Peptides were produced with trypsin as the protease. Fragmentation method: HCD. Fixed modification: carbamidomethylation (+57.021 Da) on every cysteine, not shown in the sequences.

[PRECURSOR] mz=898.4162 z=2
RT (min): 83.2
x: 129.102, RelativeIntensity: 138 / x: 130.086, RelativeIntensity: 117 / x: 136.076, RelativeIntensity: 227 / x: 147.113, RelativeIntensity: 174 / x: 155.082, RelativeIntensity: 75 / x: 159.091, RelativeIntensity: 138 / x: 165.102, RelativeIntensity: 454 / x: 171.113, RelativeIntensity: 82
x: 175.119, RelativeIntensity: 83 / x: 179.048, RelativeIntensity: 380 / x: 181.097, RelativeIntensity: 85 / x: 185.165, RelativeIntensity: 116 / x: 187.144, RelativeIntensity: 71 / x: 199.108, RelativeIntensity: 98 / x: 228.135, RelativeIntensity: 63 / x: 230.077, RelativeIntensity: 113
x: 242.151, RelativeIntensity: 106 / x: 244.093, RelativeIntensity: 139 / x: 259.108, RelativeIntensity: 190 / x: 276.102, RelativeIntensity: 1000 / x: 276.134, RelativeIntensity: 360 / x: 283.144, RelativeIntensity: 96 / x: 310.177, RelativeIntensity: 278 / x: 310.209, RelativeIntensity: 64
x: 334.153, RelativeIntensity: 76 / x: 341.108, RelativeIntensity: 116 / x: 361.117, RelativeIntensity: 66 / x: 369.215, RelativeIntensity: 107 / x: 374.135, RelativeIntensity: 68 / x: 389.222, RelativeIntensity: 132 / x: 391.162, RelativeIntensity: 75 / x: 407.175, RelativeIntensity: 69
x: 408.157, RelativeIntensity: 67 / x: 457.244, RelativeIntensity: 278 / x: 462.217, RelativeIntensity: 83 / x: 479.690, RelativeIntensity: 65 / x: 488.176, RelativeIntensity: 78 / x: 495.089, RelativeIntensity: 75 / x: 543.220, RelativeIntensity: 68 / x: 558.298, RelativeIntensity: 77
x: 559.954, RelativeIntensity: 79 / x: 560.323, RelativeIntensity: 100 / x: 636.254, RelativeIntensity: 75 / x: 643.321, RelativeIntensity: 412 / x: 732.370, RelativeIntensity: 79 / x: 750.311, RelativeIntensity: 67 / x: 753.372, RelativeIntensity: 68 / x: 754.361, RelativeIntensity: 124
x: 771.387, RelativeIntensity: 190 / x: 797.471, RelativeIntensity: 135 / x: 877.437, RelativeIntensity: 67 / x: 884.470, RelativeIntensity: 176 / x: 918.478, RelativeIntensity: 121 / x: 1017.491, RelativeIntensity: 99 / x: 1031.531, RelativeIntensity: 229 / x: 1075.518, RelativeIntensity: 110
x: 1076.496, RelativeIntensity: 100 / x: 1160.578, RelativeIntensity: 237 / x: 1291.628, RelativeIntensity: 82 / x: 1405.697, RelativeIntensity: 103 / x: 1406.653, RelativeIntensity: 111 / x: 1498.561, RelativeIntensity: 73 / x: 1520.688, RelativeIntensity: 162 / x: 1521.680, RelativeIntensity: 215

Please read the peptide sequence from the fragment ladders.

The precursor ion at m/z 898.4162 carries charge 2+, so its neutral mass is 1794.818 Da.

y-ion series, C-terminus onward, starting at 19.018 (water plus a proton):
y1 147.113: +128.095 = K
y2 310.177: +163.064 = Y
y3 457.244: +147.067 = F
y4 643.321: +186.077 = W
y5 771.387: +128.066 = Q
y6 884.470: +113.083 = L/I
y7 1031.531: +147.061 = F
y8 1160.578: +129.047 = E
y9 1291.628: +131.050 = M
y11 1520.688: +229.060 = a gap, perhaps D + N
Final y -> MH+: 275.14 = a gap, perhaps F + Q, or K + M(+15.99)

b series, read from the N-terminus, beginning at a proton (1.007):
b2 276.134: +275.127 = a gap, perhaps F + Q, or K + M(+15.99)
b3 391.162: +115.028 = D
b5 636.254: +245.092 = a gap, perhaps M + N

Between the cleavages of b 391.162 and y 1291.628, by the precursor mass: 114.04 = N

Putting the steps together: [275.127]DNMEFLQWFYK. This is not a full sequence. L = Leu or Ile.

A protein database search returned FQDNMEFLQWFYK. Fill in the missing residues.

Gap 275.127 -> FQ (275.127)
Calculated mass 1794.808 Da; observed 1794.818 Da.

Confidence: 99%
Peak annotations: [(643.321, "y4"), (276.134, "b2"), (310.177, "y2"), (457.244, "y3"), (1160.578, "y8"), (1031.531, "y7"), (136.076, "immonium Y"), (1521.680, "y11 13C"), (771.387, "y5"), (259.108, "b2-NH3"), (884.470, "y6"), (147.113, "y1"), (1520.688, "y11"), (129.102, "y1-H2O"), (159.091, "immonium W"), (389.222, "internal FLQ"), (754.361, "y5-NH3"), (130.086, "y1-NH3"), (462.217, "internal QWF"), (1291.628, "y9"), (488.176, "b4-NH3"), (391.162, "b3"), (636.254, "b5"), (374.135, "b3-NH3"), (408.157, "internal MEF"), (361.117, "internal DNM")]